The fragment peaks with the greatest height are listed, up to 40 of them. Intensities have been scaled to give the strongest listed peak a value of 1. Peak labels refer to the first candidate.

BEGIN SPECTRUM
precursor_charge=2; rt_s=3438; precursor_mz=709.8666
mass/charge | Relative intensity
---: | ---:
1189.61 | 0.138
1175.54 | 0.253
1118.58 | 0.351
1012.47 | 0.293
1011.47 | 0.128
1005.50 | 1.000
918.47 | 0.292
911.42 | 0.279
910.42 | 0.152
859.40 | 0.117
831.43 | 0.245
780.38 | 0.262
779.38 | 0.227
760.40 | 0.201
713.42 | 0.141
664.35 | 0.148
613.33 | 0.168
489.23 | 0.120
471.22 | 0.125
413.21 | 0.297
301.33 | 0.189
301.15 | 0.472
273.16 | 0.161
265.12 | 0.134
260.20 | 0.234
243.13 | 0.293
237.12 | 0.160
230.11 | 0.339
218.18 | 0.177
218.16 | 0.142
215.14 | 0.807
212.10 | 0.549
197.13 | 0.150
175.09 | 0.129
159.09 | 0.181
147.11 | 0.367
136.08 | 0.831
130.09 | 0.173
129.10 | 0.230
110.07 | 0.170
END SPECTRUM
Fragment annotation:
147.11 y1
413.21 y3
613.33 y5
760.40 y6
831.43 y7
918.47 y8
1005.50 y9
1118.58 y10
1189.61 y11
230.11 b3
301.15 b4
129.10 y1-H2O
130.09 y1-NH3
212.10 b3-H2O
273.16 a4
110.07 imm(H)
Candidate sequences:
* GTAALSSAFSLHEK	99%
Calculated mass: 1417.7201 Da | Precursor error: -1.1 ppm | Intensity explained: 48% | Backbone bonds with an ion: 9 of 13 | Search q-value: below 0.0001 | Protein's organism: Mus musculus | Measured neutral mass: 1417.719 Da | Order not shown by the fragments: G1-A3, S10-L11, H12-E13
Likely interfering peptide: EIYTMDSTTDIK, 2+, precursor 708.83. Ions: b2 243.13, y2 260.20, y6 664.35, y7 779.38, y8 910.42, y9 1011.47

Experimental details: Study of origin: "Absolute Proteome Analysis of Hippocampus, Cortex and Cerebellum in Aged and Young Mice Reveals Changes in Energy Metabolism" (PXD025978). The sample originates from Mus musculus. Sample conditions: strain: C57BL/10J; extract: SDS lysate, MED FASP LysC and trypsin digest. Proteins were proteolysed with trypsin. MS2 spectra: HCD, acquired on Q Exactive HF.